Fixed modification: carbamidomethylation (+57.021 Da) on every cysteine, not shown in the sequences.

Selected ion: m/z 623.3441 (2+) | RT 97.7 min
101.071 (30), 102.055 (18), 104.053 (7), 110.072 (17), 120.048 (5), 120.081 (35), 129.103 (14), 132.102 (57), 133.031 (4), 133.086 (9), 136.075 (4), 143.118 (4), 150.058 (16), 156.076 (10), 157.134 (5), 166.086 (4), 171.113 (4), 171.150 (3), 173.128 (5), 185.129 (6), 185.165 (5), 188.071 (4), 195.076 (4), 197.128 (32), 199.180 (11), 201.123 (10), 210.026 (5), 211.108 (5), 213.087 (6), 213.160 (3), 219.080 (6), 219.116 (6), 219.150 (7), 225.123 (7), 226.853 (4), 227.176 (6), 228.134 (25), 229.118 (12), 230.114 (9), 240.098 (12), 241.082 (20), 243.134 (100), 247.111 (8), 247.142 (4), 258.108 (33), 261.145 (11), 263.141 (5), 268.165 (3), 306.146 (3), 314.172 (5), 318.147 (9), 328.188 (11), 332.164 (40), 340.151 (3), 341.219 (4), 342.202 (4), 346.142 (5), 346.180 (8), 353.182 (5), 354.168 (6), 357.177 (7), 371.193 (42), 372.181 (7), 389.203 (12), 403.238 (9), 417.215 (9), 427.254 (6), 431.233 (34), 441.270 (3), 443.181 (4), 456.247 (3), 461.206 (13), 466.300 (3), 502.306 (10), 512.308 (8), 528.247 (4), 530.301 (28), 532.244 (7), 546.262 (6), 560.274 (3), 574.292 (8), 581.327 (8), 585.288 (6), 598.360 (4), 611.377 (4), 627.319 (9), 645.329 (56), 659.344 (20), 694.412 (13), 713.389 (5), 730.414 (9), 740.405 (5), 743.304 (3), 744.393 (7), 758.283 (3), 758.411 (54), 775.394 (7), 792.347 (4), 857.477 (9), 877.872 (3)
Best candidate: LAM[+15.9949]VVDIVQEL (prob. 99%)
Modifications: oxidation on M3
Theoretical neutral mass: 1244.6686 Da
Precursor mass error: +4.0 ppm
Explained intensity: 66%
Neutral mass: 1244.674 Da
Order taken from the database: L1-A2
Peaks accounted for: 101.071 = immonium Q, 102.055 = immonium E, 104.053 = immonium M, 132.102 = y1, 157.134 = a2, 185.129 = b2, 185.165 = IV-CO internal, 201.123 = DI-CO internal, 213.160 = IV internal, 219.080 = AM[+15.9949] internal, 219.116 = M[+15.9949]V-CO internal, 228.134 = VQ internal, 229.118 = DI internal, 230.114 = QE-CO internal, 240.098 = QE-H2O internal, 243.134 = y2-H2O, 247.111 = M[+15.9949]V internal, 258.108 = QE internal, 261.145 = y2, 268.165 = b3-CH4SO, 314.172 = VVD internal, 318.147 = AM[+15.9949]V internal, 328.188 = VDI internal, 332.164 = b3, 341.219 = IVQ internal, 346.180 = M[+15.9949]VV internal, 357.177 = VQE internal, 371.193 = y3-H2O, 389.203 = y3, 403.238 = a4, 417.215 = AM[+15.9949]VV internal, 427.254 = VVDI internal, 431.233 = b4, 456.247 = DIVQ internal, 461.206 = M[+15.9949]VVD internal, 466.300 = b5-CH4SO, 502.306 = a5, 530.301 = b5, 581.327 = b6-CH4SO, 627.319 = b6-H2O, 645.329 = b6, 694.412 = b7-CH4SO, 730.414 = a7, 740.405 = b7-H2O, 758.411 = b7, 857.477 = b8

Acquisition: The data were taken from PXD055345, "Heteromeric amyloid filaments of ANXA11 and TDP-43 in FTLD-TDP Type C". Sampled organism(s): Homo sapiens. Cleaved with chymotrypsin. Spectra from Q Exactive Plus, fragmentation method HCD.